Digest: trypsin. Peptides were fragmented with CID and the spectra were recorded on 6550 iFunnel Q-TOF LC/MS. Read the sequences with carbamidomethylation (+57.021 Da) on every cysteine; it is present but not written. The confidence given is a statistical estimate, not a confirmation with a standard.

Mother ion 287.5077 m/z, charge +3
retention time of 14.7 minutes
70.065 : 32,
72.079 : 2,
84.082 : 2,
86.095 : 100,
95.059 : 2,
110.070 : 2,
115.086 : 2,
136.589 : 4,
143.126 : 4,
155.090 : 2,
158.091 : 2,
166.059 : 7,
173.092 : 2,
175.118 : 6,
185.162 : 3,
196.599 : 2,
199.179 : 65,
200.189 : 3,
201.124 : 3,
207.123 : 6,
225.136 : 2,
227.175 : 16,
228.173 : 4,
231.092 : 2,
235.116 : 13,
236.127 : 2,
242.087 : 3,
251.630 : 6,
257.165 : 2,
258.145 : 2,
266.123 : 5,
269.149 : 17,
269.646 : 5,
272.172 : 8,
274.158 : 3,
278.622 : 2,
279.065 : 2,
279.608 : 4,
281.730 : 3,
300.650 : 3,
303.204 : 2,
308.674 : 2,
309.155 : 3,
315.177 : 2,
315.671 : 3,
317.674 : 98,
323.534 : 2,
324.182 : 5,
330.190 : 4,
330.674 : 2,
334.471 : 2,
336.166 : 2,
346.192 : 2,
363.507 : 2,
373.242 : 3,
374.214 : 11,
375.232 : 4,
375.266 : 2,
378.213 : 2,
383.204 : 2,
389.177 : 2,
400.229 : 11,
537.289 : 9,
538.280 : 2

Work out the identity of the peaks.
| m/z | ion |
|---|---|
| 175.118 | y1 |
| 272.172 | y2 |
| 136.589 | y2^2+ |
| 400.229 | y3 |
| 537.289 | y4 |
| 269.149 | y4^2+ |
| 317.674 | y5^2+ |
| 374.214 | y6^2+ |
| 227.175 | b2 |
| 158.091 | y1-NH3 |
| 383.204 | y3-NH3 |
| 309.155 | y5-NH3^2+ |
| 199.179 | a2 |
| 207.123 | PH-CO internal |
| 235.116 | PH internal |
| 266.123 | HQ internal |
| 70.065 | imm(P) |
| 86.095 | imm(L/I) |
| 110.070 | imm(H) |

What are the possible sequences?
LLPHQPR
How sure: 99%

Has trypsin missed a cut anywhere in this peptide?
Count: 0.

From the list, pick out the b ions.
b2.

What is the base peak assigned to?
m/z 86.095 is assigned as imm(L/I), that is, the immonium ion of leucine or isoleucine.